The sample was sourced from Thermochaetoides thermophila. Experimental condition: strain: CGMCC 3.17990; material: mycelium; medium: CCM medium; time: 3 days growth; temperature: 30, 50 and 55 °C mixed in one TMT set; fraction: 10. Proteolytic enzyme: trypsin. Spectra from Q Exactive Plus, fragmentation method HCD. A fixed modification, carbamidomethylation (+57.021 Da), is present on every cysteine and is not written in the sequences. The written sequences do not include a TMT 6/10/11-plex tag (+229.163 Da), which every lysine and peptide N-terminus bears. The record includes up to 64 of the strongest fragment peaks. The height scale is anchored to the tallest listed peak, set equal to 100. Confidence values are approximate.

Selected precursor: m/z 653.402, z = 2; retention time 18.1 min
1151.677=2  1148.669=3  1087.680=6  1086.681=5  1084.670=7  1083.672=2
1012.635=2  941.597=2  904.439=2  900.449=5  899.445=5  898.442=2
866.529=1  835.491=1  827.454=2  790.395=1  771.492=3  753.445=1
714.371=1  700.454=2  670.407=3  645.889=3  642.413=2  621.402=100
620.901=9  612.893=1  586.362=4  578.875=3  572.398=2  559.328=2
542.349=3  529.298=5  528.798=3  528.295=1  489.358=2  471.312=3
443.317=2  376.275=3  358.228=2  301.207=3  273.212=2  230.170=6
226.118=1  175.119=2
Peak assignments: y1 (376.275), y2 (489.358), y5 (835.491), b1 (301.207), b2 (358.228), b3 (471.312), b4 (542.349), b5 (670.407), y3-CH4SO (572.398), y4-CH4SO (700.454), y5-CH4SO (771.492), y7-CH4SO (941.597), b6-CH4SO (753.445), b7-CH4SO (866.529), a1 (273.212), a3 (443.317), a5 (642.413), precursor-CH4SO²⁺ (621.402), cleaved tag (230.170)
Best candidate: AGLAQM[Oxidation]LK (confidence 90%)
Modifications: oxidation on M6 | Chemical formula: C52[13C]8H106N12[15N]2O15S | Monoisotopic mass: 1304.7892 Da | Explained intensity: 65% | Source protein: pyridoxal 5'-phosphate synthase (glutamine hydrolyzing) (CTHT_0037170, G0S7V9) | Position in protein: 21-28 | Species: Chaetomium thermophilum | Measured neutral mass: 1304.789 Da | Stretches of unproven order: none